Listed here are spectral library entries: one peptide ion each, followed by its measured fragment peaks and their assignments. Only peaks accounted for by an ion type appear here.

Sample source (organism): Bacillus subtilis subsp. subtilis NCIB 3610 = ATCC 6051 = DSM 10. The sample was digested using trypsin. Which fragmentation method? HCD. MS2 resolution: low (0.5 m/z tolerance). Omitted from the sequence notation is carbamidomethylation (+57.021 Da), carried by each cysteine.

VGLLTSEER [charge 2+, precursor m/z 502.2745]
270.20 33 b3
304.15 16 y2
355.26 8 a4
433.36 5 y3
443.78 5 y8-H2O(2+)
484.26 8 b5
520.21 27 y4
521.20 4 y4 13C
621.25 100 y5
622.28 16 y5 13C
716.27 7 y6-H2O
734.28 64 y6
735.29 15 y6 13C
847.41 12 y7
904.39 42 y8
905.49 14 y8 13C
Probability correct: 0.99